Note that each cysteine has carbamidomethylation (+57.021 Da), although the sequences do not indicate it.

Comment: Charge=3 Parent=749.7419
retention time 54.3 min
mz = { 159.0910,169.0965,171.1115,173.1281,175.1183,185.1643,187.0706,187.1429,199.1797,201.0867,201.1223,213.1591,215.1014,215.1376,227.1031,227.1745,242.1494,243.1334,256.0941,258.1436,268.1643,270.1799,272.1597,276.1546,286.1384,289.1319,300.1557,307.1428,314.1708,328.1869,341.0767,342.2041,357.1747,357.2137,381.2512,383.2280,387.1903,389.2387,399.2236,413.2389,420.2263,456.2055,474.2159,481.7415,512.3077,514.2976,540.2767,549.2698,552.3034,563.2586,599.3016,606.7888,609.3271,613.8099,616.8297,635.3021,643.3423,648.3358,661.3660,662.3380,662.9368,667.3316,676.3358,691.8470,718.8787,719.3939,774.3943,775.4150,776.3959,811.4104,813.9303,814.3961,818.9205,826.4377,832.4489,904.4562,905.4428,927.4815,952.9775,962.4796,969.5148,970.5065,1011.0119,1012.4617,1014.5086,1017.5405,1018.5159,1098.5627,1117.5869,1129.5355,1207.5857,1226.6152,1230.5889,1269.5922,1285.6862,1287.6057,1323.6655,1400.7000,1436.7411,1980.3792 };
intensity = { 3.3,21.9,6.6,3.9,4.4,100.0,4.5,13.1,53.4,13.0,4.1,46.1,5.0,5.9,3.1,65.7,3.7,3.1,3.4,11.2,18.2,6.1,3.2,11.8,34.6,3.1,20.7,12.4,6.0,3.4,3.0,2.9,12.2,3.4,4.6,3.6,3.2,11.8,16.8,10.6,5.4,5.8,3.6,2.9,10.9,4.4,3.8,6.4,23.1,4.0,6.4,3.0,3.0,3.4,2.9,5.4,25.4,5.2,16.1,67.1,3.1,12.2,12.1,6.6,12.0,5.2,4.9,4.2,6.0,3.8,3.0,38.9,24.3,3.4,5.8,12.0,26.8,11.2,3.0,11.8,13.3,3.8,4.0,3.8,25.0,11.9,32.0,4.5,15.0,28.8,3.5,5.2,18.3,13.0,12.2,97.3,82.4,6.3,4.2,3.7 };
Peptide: ILVDAVAELPGAEHALVELCK
Confidence: 99%
Calculated monoisotopic mass: 2246.1981 Da
Precursor mass error: +2.6 ppm
Intensity explained: 38%
Backbone bonds with an ion: 13 of 20
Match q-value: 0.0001
Protein's organism: Toxoplasma gondii
Neutral mass: 2246.204 Da
Residues whose order the peaks leave open: V3-A5, A7-E8, G11-A12, A15-L16, C20-K21
Matched peaks: 307.1428 (y2+), 420.2263 (y3+), 549.2698 (y4+), 648.3358 (y5+), 832.4489 (y7+), 969.5148 (y8+), 1098.5627 (y9+), 1226.6152 (y11+), 613.8099 (y11++), 1323.6655 (y12+), 662.3380 (y12++), 1436.7411 (y13+), 718.8787 (y13++), 818.9205 (y15++), 1011.0119 (y19++), 227.1745 (b2+), 512.3077 (b5+), 289.1319 (y2-H2O+), 774.3943 (y14-H2O++), 952.9775 (y18-NH3++), 199.1797 (a2+), 242.1494 (internal-AVA), 268.1643 (internal-LPG), 286.1384 (internal-VDA), 300.1557 (internal-VAE), 314.1708 (internal-AEL), 328.1869 (internal-LVD), 357.1747 (internal-DAVA), 399.2236 (internal-LVDA), 413.2389 (internal-VAEL), 563.2586 (internal-PGAEHA)
Likely interfering peptide: VLGTDSLFDYLEK, 2+, precursor 750.38. Ions: 213.1591 (b2+), 270.1799 (b3+), 276.1546 (y2+), 389.2387 (y3+), 552.3034 (y4+), 667.3316 (y5+), 814.3961 (y6+), 927.4815 (y7+), 1014.5086 (y8+), 1129.5355 (y9+), 1230.5889 (y10+), 1287.6057 (y11+)

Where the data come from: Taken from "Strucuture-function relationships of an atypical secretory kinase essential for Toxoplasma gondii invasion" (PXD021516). The sample under study is from Toxoplasma gondii GT1. Protease for the digest: trypsin. Mass spectrometer used: Q Exactive Plus.